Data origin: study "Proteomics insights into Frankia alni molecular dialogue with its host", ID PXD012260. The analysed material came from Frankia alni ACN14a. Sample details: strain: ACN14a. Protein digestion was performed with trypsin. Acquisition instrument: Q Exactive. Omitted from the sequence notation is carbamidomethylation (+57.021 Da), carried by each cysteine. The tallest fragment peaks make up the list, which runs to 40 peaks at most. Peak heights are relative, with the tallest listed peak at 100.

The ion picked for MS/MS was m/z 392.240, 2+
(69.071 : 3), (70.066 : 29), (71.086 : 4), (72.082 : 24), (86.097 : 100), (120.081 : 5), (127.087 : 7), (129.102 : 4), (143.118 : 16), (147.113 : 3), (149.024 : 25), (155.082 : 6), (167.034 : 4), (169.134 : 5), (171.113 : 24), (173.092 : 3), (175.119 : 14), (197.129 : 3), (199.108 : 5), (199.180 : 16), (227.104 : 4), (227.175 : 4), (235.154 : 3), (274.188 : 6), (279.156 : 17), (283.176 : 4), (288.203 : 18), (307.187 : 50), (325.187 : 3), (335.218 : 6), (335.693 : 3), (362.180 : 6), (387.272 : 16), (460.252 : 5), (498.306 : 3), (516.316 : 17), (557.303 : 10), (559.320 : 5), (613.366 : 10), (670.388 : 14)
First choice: IGPELVR (near certain)
Calculated mass: 782.4650 Da; Share of listed intensity explained: 68%; Bonds covered: 6 of 6; Protein match: Uncharacterized protein (FRAAL3289, Q0RKM4); Position in protein: 181-187; Observed mass: 782.465 Da; Residues the ladder does not order: none
Fragment ions: Imm-P 70.07 | Imm-V 72.08 | Imm-L/I 86.10 | internal GP-28 127.09 | a2 143.12 | internal GP 155.08 | b2 171.11 | y1 175.12 | internal PE-28 199.11 | internal PE 227.10 | y2 274.19 | y5(2+) 307.19 | y3 387.27 | y4-18 498.31 | y4 516.32 | y5 613.37 | y6 670.39